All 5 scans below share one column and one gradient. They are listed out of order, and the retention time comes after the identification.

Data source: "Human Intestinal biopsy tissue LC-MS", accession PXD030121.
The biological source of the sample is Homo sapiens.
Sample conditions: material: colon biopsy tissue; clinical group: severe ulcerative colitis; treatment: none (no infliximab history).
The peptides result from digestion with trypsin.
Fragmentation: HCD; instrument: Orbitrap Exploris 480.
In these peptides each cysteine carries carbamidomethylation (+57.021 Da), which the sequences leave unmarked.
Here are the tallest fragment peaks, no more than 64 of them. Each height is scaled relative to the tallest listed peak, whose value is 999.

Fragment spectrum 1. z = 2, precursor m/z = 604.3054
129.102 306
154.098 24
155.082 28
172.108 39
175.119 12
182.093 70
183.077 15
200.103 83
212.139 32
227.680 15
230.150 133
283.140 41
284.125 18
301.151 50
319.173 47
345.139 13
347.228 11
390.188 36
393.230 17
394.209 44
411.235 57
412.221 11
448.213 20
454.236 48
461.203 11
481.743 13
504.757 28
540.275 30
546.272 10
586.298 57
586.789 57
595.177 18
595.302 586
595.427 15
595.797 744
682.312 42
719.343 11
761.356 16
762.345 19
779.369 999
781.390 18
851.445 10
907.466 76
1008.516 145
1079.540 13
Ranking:
* QATKPSFESGR (confidence 99%)
Assigned peaks:
129.102 306 ?
154.098 24 ?
155.082 28 ?
172.108 39 a2
175.119 12 y1
182.093 70 b2-H2O
183.077 15 b2-NH3
200.103 83 b2
212.139 32 internal-TK-H2O
227.680 15 ?
230.150 133 internal-TK
283.140 41 b3-H2O
284.125 18 b3-NH3
301.151 50 b3
319.173 47 y3
345.139 13 ?
347.228 11 ?
390.188 36 y7^2+
393.230 17 ?
394.209 44 ?
411.235 57 b4-H2O
412.221 11 b4-NH3
448.213 20 y4
454.236 48 y8^2+
461.203 11 internal-PSFE
481.743 13 ?
504.757 28 y9^2+
540.275 30 y10^2+
546.272 10 ?
586.298 57 ?
586.789 57 ?
595.177 18 ?
595.302 586 p-H2O^2+
595.427 15 ?
595.797 744 p-NH3^2+
682.312 42 y6
719.343 11 ?
761.356 16 y7-H2O
762.345 19 y7-NH3
779.369 999 y7
781.390 18 ?
851.445 10 ?
907.466 76 y8
1008.516 145 y9
1079.540 13 y10
Eluted at 10.4 min

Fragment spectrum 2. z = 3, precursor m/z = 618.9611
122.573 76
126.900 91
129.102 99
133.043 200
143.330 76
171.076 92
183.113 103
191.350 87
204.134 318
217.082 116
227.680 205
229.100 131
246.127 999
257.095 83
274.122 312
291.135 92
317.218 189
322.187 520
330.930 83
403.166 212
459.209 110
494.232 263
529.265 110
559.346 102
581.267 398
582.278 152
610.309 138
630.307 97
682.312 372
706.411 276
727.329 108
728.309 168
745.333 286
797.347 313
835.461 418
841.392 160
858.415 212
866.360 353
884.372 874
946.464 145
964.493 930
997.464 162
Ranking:
* TDLEK[+43.0058]DIISDTSGDFR (confidence 90%)
Assigned peaks:
122.573 76 ?
126.900 91 ?
129.102 99 ?
133.043 200 ?
143.330 76 ?
171.076 92 ?
183.113 103 ?
191.350 87 ?
204.134 318 ?
217.082 116 b2
227.680 205 ?
229.100 131 ?
246.127 999 ?
257.095 83 ?
274.122 312 ?
291.135 92 y5^2+
317.218 189 ?
322.187 520 y2
330.930 83 ?
403.166 212 ?
459.209 110 b4
494.232 263 y4
529.265 110 ?
559.346 102 ?
581.267 398 y5
582.278 152 ?
610.309 138 ?
630.307 97 b5
682.312 372 y6
706.411 276 ?
727.329 108 b6-H2O
728.309 168 b6-NH3
745.333 286 b6
797.347 313 y7
835.461 418 ?
841.392 160 b7-NH3
858.415 212 b7
866.360 353 y8-H2O
884.372 874 y8
946.464 145 ?
964.493 930 ?
997.464 162 y9
Eluted at 63.1 min

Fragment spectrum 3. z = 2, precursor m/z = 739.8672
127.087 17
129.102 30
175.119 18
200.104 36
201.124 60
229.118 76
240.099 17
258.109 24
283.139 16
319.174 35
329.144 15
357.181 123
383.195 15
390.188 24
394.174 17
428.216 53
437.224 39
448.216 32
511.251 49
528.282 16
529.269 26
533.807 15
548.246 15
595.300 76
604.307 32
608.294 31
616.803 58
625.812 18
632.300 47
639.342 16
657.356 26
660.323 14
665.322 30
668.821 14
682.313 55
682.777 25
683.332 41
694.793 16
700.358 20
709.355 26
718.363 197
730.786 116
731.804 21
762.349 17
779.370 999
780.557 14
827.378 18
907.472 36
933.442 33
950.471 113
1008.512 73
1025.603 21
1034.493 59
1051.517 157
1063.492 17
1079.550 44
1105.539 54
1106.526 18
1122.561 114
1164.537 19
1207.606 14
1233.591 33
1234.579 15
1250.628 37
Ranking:
* VEQATK[+43.0058]PSFESGR (confidence 90%)
Assigned peaks:
127.087 17 ?
129.102 30 ?
175.119 18 y1
200.104 36 internal-QA
201.124 60 a2
229.118 76 b2
240.099 17 internal-EQ-H2O
258.109 24 internal-EQ
283.139 16 ?
319.174 35 y3
329.144 15 internal-EQA
357.181 123 b3
383.195 15 ?
390.188 24 y7^2+
394.174 17 ?
428.216 53 b4
437.224 39 ?
448.216 32 y4
511.251 49 b5-H2O
528.282 16 ?
529.269 26 b5
533.807 15 ?
548.246 15 ?
595.300 76 ?
604.307 32 ?
608.294 31 ?
616.803 58 y11-H2O^2+
625.812 18 y11^2+
632.300 47 ?
639.342 16 ?
657.356 26 ?
660.323 14 ?
665.322 30 ?
668.821 14 ?
682.313 55 y6
682.777 25 ?
683.332 41 b6-NH3
694.793 16 ?
700.358 20 b6
709.355 26 ?
718.363 197 ?
730.786 116 ?
731.804 21 ?
762.349 17 y7-NH3
779.370 999 y7
780.557 14 ?
827.378 18 ?
907.472 36 ?
933.442 33 y8-NH3
950.471 113 y8
1008.512 73 ?
1025.603 21 ?
1034.493 59 y9-NH3
1051.517 157 y9
1063.492 17 ?
1079.550 44 ?
1105.539 54 y10-NH3
1106.526 18 ?
1122.561 114 y10
1164.537 19 ?
1207.606 14 ?
1233.591 33 y11-NH3
1234.579 15 ?
1250.628 37 y11
Eluted at 20.5 min

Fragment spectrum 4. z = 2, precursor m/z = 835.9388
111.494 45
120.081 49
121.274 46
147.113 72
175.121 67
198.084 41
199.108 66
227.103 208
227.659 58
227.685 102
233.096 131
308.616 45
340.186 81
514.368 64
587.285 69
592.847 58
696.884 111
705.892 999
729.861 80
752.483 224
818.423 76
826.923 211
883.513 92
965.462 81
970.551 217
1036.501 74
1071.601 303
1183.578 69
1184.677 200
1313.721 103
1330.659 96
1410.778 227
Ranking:
* EMPELTSMHTLLLR (confidence 99%)
Assigned peaks:
111.494 45 ?
120.081 49 ?
121.274 46 ?
147.113 72 ?
175.121 67 y1
198.084 41 ?
199.108 66 internal-PE-CO
227.103 208 internal-PE
227.659 58 ?
227.685 102 ?
233.096 131 a2
308.616 45 ?
340.186 81 internal-PEL
514.368 64 y4
587.285 69 ?
592.847 58 y10^2+
696.884 111 y12-H2O^2+
705.892 999 y12^2+
729.861 80 ?
752.483 224 y6
818.423 76 ?
826.923 211 p-H2O^2+
883.513 92 y7
965.462 81 ?
970.551 217 y8
1036.501 74 ?
1071.601 303 y9
1183.578 69 ?
1184.677 200 y10
1313.721 103 y11
1330.659 96 ?
1410.778 227 y12
Eluted at 69.1 min

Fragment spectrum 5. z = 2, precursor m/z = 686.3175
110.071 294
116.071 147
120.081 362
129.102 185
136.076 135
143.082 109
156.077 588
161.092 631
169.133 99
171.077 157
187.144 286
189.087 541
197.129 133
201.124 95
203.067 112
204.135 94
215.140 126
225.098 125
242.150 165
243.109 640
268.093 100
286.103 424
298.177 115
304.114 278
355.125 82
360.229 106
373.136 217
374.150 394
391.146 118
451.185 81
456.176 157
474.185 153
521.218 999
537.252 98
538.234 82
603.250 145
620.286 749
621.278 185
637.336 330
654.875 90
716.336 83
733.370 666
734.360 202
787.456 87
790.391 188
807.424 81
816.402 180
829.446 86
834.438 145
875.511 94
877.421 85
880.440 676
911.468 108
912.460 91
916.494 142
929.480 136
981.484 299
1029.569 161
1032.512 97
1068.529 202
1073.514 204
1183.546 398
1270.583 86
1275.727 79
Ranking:
* TSDSTFLVFMSH (confidence 99%)
Assigned peaks:
110.071 294 imm H
116.071 147 ?
120.081 362 imm F
129.102 185 ?
136.076 135 ?
143.082 109 ?
156.077 588 y1
161.092 631 a2
169.133 99 ?
171.077 157 b2-H2O
187.144 286 ?
189.087 541 b2
197.129 133 ?
201.124 95 ?
203.067 112 internal-SD
204.135 94 ?
215.140 126 ?
225.098 125 y2-H2O
242.150 165 ?
243.109 640 y2
268.093 100 ?
286.103 424 b3-H2O
298.177 115 ?
304.114 278 b3
355.125 82 ?
360.229 106 internal-FLV
373.136 217 b4-H2O
374.150 394 y3
391.146 118 b4
451.185 81 internal-DSTF
456.176 157 ?
474.185 153 b5-H2O
521.218 999 y4
537.252 98 ?
538.234 82 ?
603.250 145 ?
620.286 749 y5
621.278 185 ?
637.336 330 ?
654.875 90 ?
716.336 83 ?
733.370 666 y6
734.360 202 ?
787.456 87 ?
790.391 188 ?
807.424 81 ?
816.402 180 ?
829.446 86 ?
834.438 145 ?
875.511 94 ?
877.421 85 ?
880.440 676 y7
911.468 108 ?
912.460 91 ?
916.494 142 ?
929.480 136 ?
981.484 299 y8
1029.569 161 ?
1032.512 97 ?
1068.529 202 y9
1073.514 204 ?
1183.546 398 y10
1270.583 86 y11
1275.727 79 ?
Eluted at 75.0 min